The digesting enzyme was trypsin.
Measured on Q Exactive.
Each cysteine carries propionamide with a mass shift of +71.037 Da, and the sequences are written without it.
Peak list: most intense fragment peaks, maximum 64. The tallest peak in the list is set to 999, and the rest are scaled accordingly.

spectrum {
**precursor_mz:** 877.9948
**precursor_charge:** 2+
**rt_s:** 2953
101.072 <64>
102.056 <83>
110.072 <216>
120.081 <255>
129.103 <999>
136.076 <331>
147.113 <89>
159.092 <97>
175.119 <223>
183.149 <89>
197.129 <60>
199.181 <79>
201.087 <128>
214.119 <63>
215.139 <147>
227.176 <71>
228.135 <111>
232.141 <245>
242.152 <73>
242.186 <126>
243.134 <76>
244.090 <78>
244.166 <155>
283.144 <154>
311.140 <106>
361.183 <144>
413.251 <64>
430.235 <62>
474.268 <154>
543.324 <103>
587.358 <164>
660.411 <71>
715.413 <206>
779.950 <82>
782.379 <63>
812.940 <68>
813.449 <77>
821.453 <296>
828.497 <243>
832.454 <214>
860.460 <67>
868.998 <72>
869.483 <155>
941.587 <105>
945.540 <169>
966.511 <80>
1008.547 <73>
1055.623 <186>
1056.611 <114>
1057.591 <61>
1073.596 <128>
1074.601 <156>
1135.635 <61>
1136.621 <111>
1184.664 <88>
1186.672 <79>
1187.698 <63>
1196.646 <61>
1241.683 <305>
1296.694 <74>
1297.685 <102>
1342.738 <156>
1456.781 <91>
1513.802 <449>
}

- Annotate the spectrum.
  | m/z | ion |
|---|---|
| 175.12 | y1 +R |
| 232.14 | y2 +G |
| 361.18 | y3 +E |
| 474.27 | y4 +L |
| 587.36 | y5 +L |
| 715.41 | y6 +Q |
| 828.50 | y7 +L |
| 941.59 | y8 +L |
| 1055.62 | y9 +N |
| 1184.66 | y10 +E |
| 1241.68 | y11 +G |
| 1342.74 | y12 +T |
| 1456.78 | y13 +N |
| 1513.80 | y14 +G |
| 821.45 | y15++ +K |
| 242.19 | b2 +LK |
| 413.25 | b4 +GN |
| 812.94 | y15-NH3++ |
| 869.48 | prec-NH3++ |
| 101.07 | immonium Q |
| 102.06 | immonium E |
| 813.45 | y15-NH3++ 13C |

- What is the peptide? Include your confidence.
    LKGNTGENLLQLLEGR 0.99

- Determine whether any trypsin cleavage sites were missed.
  1: after K2.

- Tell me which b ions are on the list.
  b2 and b4.

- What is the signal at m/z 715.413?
  The peak at m/z 715.413 comes from y6, that is, the last 6 residues (QLLEGR), charge 1+.

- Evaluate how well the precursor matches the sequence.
  m/z (calc) = 877.9916; error = +3.6 ppm.